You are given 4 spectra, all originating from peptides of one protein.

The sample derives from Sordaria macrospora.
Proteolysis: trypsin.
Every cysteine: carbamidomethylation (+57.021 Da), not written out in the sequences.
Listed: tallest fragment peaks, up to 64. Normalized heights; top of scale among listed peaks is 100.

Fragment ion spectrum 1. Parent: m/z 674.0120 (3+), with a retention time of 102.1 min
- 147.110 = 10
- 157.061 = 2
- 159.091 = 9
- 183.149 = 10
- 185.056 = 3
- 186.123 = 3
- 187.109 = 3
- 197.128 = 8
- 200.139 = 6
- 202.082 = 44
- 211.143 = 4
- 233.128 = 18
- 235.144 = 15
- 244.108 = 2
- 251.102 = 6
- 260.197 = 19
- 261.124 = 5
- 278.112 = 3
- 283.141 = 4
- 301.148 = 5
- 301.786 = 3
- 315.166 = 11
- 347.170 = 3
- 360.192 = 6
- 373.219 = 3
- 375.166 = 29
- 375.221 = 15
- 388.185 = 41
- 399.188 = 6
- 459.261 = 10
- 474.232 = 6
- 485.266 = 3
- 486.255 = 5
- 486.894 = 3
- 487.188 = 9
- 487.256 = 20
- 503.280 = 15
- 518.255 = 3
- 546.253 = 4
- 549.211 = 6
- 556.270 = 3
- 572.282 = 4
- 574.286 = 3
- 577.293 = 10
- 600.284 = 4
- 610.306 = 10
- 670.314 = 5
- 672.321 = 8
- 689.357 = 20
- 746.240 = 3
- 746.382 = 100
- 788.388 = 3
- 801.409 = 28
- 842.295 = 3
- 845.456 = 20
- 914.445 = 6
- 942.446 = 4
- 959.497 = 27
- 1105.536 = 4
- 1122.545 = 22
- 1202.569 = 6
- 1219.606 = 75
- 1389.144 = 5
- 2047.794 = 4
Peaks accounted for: y1 = 147.110, imm. W = 159.091, int(LP-CO) = 183.149, int(VS) = 187.109, a2 = 197.128, int(SN) = 202.082, int(LP) = 211.143, int(PY-CO) = 233.128, int(GW) = 244.108, y2 = 260.197, int(PY) = 261.124, int(YN) = 278.112, int(VSN-H2O) = 283.141, int(VSN) = 301.148, int(SNL) = 315.166, a3 = 360.192, int(PYN) = 375.166, y3 = 375.221, b3 = 388.185, a4 = 459.261, int(PYNV) = 474.232, y4-H2O = 485.266, y4-NH3 = 486.255, int(GWQD) = 487.188, b4 = 487.256, y4 = 503.280, b5-H2O = 556.270, b5 = 574.286, y10 2+ = 610.306, b6-H2O = 670.314, y5 = 689.357, y6 = 746.382, b7 = 801.409, y7 = 845.456, y8 = 959.497, y9-NH3 = 1105.536, y9 = 1122.545, y10-NH3 = 1202.569, y10 = 1219.606
Proposed peptides:
1) (-17.03)-QIYVSNLPYNVGWQDLK (0.99)

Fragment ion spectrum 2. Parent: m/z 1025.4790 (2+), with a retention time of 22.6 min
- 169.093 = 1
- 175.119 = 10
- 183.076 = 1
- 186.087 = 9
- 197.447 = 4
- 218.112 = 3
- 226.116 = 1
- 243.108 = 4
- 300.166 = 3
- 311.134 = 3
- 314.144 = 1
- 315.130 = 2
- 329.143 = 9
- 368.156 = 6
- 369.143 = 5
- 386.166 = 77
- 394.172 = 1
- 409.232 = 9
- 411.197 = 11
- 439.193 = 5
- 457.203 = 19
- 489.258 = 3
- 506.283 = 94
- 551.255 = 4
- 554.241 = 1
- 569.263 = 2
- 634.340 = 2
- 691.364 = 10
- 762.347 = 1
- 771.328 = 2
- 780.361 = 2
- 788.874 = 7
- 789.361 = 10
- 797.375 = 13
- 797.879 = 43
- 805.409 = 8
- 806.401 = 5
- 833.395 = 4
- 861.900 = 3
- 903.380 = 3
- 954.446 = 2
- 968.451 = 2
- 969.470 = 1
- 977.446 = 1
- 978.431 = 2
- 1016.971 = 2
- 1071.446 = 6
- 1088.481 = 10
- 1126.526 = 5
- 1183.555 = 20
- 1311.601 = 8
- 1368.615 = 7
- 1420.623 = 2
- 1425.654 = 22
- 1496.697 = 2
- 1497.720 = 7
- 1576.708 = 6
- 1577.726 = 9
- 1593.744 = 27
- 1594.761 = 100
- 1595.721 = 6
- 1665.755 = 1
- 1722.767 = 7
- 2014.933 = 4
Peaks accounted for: y1 = 175.119, b2-H2O = 183.076, int(GQ) = 186.087, int(QP) = 226.116, int(GQG) = 243.108, b3-H2O = 311.134, int(GQGA) = 314.144, b3 = 329.143, b4-H2O = 368.156, b4-NH3 = 369.143, b4 = 386.166, y3 = 409.232, int(PAGGQ) = 411.197, b5-H2O = 439.193, b5 = 457.203, y4-NH3 = 489.258, y4 = 506.283, y5 = 634.340, y6 = 691.364, y16-NH3 2+ = 788.874, y16 2+ = 797.375, y7 = 805.409, y8 = 968.451, parent-NH3 2+ = 1016.971, y10 = 1126.526, y11 = 1183.555, y12 = 1311.601, y13 = 1368.615, y14 = 1425.654, y15 = 1496.697, y16-NH3 = 1576.708, y16 = 1593.744
Proposed peptides:
1) (+42.01)-TGQGAPAGGQGTGYNGQPPHR (0.99)

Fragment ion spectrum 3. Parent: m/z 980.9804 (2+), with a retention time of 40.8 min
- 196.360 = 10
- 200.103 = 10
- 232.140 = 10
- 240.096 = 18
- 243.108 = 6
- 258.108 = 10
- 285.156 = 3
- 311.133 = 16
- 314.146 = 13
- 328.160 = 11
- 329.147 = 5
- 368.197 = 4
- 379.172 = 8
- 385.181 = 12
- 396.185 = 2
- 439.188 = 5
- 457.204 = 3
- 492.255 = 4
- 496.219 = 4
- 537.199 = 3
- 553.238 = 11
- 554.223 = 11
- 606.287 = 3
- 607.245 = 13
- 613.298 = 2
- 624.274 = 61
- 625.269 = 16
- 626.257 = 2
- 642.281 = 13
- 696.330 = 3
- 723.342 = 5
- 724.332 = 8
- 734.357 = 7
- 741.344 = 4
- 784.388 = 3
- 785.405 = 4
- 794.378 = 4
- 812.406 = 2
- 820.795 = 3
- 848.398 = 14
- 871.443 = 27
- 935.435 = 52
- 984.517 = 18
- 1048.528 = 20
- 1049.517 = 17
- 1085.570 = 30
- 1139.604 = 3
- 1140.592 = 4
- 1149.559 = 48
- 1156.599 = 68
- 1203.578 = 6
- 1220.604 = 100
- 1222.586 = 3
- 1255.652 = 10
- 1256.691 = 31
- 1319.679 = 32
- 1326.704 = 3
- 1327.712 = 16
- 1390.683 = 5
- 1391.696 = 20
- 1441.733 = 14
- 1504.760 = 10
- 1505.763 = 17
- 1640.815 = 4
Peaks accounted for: int(QA) = 200.103, y2 = 232.140, b2-H2O = 240.096, int(QN) = 243.108, b2 = 258.108, int(NAV) = 285.156, b3-H2O = 311.133, int(AQN) = 314.146, int(QAQ) = 328.160, b3 = 329.147, y3 = 379.172, int(AQNA) = 385.181, b4-H2O = 439.188, b4 = 457.204, y4 = 492.255, b5-H2O = 553.238, b5-NH3 = 554.223, b6-H2O = 624.274, b6-NH3 = 625.269, b6 = 642.281, b7-H2O = 723.342, b7-NH3 = 724.332, y6 = 734.357, b7 = 741.344, b8-H2O = 794.378, y7 = 848.398, y8-CH4SO = 871.443, y8 = 935.435, y9-CH4SO = 984.517, y9 = 1048.528, y10-CH4SO = 1085.570, y10 = 1149.559, y11-CH4SO = 1156.599, y11-NH3 = 1203.578, y11 = 1220.604, y12 = 1319.679, y13-CH4SO = 1326.704, y14 = 1504.760, y14 13C = 1505.763
Proposed peptides:
1) EQAQNAVATLSNQNLM(+15.99)GR (0.99)

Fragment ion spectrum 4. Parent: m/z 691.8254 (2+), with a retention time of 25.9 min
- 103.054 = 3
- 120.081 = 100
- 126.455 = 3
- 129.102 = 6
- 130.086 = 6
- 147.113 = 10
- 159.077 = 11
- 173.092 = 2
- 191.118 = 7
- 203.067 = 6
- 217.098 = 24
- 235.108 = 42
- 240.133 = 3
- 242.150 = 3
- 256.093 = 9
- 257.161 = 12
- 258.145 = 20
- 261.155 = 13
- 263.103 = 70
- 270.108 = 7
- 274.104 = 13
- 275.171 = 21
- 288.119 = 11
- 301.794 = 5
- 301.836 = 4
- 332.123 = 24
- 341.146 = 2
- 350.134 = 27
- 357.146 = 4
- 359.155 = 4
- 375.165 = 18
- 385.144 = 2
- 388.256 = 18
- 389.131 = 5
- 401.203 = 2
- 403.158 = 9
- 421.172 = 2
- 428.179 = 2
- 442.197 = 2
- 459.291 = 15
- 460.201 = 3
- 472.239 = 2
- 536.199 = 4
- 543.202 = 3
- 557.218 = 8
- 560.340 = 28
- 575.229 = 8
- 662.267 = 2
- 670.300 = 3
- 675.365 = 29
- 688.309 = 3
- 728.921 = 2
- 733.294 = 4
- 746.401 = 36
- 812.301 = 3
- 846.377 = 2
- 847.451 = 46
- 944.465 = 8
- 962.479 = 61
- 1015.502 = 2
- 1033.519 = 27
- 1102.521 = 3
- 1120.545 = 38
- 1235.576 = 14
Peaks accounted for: imm. F = 120.081, y1-H2O = 129.102, y1-NH3 = 130.086, y1 = 147.113, int(SA) = 159.077, int(TA) = 173.092, int(DS) = 203.067, a2 = 235.108, int(IQ) = 242.150, int(DSA-H2O) = 256.093, y2-H2O = 257.161, y2-NH3 = 258.145, b2 = 263.103, int(ADT-H2O) = 270.108, int(DSA) = 274.104, y2 = 275.171, int(ADT) = 288.119, b3-H2O = 332.123, b3 = 350.134, int(ADTA) = 359.155, y3 = 388.256, int(DSAD) = 389.131, int(DTAI) = 401.203, b4-H2O = 403.158, b4 = 421.172, y4 = 459.291, b5 = 536.199, y5 = 560.340, y6 = 675.365, y7 = 746.401, y8 = 847.451, y9-H2O = 944.465, y9 = 962.479, y10-H2O = 1015.502, y10 = 1033.519, y11 = 1120.545, y12 = 1235.576
Proposed peptides:
1) FDSADTADTAIQK (0.99)

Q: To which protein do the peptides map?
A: RRM domain-containing protein (SMACR_08294, A0A8S8ZQ09).

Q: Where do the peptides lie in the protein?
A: TGQGAPAGGQGTGYNGQPPHR (2-22), EQAQNAVATLSNQNLMGR (98-115), QIYVSNLPYNVGWQDLK (172-188), FDSADTADTAIQK (380-392).

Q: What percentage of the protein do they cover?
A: 16% of the protein: 69 of 434 residues.